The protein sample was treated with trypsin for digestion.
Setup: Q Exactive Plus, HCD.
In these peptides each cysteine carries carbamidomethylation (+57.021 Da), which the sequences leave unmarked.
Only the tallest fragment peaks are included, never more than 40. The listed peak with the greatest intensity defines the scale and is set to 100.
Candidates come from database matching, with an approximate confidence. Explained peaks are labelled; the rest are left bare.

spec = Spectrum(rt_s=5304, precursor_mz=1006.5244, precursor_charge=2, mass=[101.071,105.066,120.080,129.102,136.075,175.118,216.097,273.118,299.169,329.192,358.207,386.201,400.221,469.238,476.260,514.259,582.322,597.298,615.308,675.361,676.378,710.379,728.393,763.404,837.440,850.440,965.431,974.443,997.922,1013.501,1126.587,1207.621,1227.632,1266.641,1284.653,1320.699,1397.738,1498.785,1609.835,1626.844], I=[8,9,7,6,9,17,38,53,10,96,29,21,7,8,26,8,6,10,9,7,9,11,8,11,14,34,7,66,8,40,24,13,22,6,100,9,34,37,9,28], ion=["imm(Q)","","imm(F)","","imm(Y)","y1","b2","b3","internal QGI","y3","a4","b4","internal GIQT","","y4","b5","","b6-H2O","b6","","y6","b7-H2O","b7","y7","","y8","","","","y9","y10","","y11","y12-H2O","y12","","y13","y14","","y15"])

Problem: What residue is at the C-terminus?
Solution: That is arginine (R).

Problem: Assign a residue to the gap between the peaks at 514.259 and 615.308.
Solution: The residue matching the gap of 101.049 is threonine (T), residue mass 101.048.

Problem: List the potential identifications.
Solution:
- SQGIQTLGTLYSSSLFPGR (secure)

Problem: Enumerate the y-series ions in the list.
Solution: y1, y3, y4, y6, y7, y8, y9, y10, y11, y12, y13, y14 and y15.

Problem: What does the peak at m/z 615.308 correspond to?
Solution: At m/z 615.308: b6, corresponding to the first 6 residues (SQGIQT), charge 1+.